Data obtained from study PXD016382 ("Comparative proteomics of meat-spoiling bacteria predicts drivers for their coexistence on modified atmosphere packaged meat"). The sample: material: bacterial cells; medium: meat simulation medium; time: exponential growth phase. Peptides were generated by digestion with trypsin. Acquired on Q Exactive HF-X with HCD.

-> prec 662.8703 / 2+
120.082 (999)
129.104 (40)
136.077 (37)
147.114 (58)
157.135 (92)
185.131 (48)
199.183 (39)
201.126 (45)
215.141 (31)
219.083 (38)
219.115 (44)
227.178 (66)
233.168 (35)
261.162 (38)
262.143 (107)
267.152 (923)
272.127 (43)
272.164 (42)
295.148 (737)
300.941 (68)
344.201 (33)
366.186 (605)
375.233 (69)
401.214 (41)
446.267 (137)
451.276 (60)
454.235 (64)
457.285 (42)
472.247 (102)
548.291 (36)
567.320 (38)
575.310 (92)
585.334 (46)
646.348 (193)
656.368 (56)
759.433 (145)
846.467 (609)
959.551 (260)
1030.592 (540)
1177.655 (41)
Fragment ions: immonium F at 120.082, y1-H2O at 129.104, y1 at 147.114, internal AI-CO at 157.135, internal AI at 185.131, internal IS at 201.126, internal FA at 219.115, y2 at 262.143, a2 at 267.152, internal AEA at 272.127, internal AIS at 272.164, b2 at 295.148, b3 at 366.186, y3 at 375.233, y4 at 446.267, b5-H2O at 548.291, y5 at 575.310, y6 at 646.348, y7 at 759.433, y8 at 846.467, y9 at 959.551, y10 at 1030.592, y11 at 1177.655
Rank 1: FFAISLAEAIDK
Match probability: 99%
PTMs: none
Elemental formula: C63H97N13O18
Calculated mass: 1323.7075 Da
Share of listed intensity explained: 88%
Source protein: Uncharacterized protein (RAK27_02935, A0AAW9JVE4)
Taxon: Carnobacterium maltaromaticum